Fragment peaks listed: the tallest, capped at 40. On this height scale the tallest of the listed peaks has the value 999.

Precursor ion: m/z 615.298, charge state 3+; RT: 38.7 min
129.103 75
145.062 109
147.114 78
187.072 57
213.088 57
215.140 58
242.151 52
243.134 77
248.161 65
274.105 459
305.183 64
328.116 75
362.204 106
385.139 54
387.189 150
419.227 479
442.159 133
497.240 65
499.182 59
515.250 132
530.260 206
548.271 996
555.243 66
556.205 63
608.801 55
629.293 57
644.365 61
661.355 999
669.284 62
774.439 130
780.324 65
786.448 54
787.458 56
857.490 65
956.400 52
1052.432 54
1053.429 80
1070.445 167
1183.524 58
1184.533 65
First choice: SGELQGGPDDNLIEGGGTK (firm, 99%)
Chemical formula: C75H122N22O32; Taxon: Homo sapiens; Residues the ladder does not order: S1-G2, P8-D10
Interpreted peaks:
  129.10 y1-H2O+
  145.06 b2+
  147.11 y1+
  187.07 internal GE
  213.09 internal PD
  215.14 internal EL-CO
  242.15 internal LQ
  243.13 internal EL
  248.16 y2+
  274.11 b3+
  305.18 y3+
  328.12 internal PDD
  362.20 y4+
  385.14 internal GPDD
  387.19 b4+
  419.23 y5+
  442.16 internal PDDN
  497.24 b5-H2O+
  515.25 b5+
  530.26 y6-H2O+
  548.27 y6+
  555.24 b6-NH3+
  629.29 b7+
  661.36 y7+
  774.44 y8+
  956.40 b10+
  1052.43 b11-H2O+
  1070.45 b11+
  1183.52 b12+
  1184.53 b12+ 13C

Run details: Sample species: Homo sapiens. Protein digestion was performed with trypsin. Fragmented using HCD.